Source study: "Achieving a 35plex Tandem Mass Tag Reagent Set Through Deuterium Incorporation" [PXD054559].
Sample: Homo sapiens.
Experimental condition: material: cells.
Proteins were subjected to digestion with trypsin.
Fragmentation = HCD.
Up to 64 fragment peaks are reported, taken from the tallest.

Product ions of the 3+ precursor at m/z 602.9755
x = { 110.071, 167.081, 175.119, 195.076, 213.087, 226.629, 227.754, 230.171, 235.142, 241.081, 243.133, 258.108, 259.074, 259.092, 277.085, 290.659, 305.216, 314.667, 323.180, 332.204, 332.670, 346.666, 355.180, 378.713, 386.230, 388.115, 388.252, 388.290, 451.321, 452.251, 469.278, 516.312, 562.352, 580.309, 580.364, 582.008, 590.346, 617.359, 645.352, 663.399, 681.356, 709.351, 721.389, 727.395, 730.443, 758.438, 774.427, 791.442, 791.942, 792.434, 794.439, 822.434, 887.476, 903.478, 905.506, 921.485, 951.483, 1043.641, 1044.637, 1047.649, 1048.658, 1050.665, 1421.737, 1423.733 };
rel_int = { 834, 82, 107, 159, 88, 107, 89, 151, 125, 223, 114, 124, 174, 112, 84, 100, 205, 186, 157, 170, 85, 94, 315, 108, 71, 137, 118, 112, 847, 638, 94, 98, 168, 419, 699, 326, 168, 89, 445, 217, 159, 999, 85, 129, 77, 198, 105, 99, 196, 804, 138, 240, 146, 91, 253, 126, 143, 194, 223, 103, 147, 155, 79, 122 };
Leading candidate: [TMTpro]-M[Oxidation]QEIEEM[Oxidation]EK[TMTpro]
Match confidence: 99%
Modifications: a TMTpro tag on the N-terminus, oxidation on M1, oxidation on M7 and a TMTpro tag on K9; Molecular formula: C63[13C]14H129N13[15N]4O27S2; Precursor mass error: +0.6 ppm; Intensity explained: 44%; Cleavages seen: 8 of 8; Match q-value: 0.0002; Neutral mass: 1805.905 Da
Assignments: y1 = 451.32, y2 = 580.36, y3 = 727.40, b1 = 452.25, b2 = 580.31, b3 = 709.35, b4 = 822.43, b5 = 951.48, y2-H2O = 562.35, y3-CH4SO = 663.40, y5-CH4SO = 921.49, b2-CH4SO = 516.31, b3-CH4SO = 645.35, b4-CH4SO = 758.44, b5-CH4SO = 887.48, a3 = 681.36, a4 = 794.44, whole tag = 305.22